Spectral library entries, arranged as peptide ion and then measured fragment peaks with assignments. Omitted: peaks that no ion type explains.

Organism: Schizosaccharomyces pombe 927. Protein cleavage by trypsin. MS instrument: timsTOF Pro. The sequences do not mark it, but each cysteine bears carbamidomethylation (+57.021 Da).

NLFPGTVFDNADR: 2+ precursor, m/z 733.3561
228.136 11 b2
348.190 23 int(TVF)
357.189 14 b3-18
375.201 88 b3
475.224 62 y4
537.254 79 y10-18^2+
590.253 34 y5
619.797 41 y11^2+
720.301 17 y6-17
737.321 79 y6
836.384 21 y7
937.429 28 y8
994.449 15 y9
1074.489 17 y10-17
1091.515 100 y10
1238.577 13 y11
Assignment confidence: confident, 99%

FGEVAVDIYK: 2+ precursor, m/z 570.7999
286.140 24 int(GEV)
300.153 9 int(EVA)
310.176 28 y2
334.139 67 b3
346.189 5 y6-17^2+
357.176 14 int(GEVA)
399.221 8 int(EVAV)
423.260 12 y3
488.256 6 y9-18^2+
521.261 6 y4-17
538.287 20 y4
562.290 7 precursor-17^2+
619.343 7 y5-18
637.359 53 y5
708.391 100 y6
807.460 57 y7
918.485 5 y8-18
936.499 24 y8
975.508 6 y9-18
993.529 19 y9
Assignment confidence: confident, 99%

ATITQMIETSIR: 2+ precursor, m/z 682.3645
260.107 6 int(QM)
268.165 6 b3-18
369.210 7 b4-18
375.231 13 y3
387.218 7 b4
476.283 34 y4
480.254 13 y8-18^2+
489.249 7 y8^2+
515.279 23 b5
531.268 6 y9-17^2+
539.785 19 y9^2+
605.322 66 y5
628.315 5 b6-18
646.318 6 b6
673.861 9 precursor-17^2+
718.410 71 y6
759.405 11 b7
849.450 100 y7
960.494 12 y8-17
977.508 46 y8
1061.526 7 y9-17
1078.555 75 y9
Assignment confidence: confident, 99%

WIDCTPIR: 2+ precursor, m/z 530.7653
272.172 10 a2
385.255 27 y3
486.305 6 y4
646.335 33 y5
744.331 3 y6-17
761.360 100 y6
874.443 37 y7
Assignment confidence: confident, 99%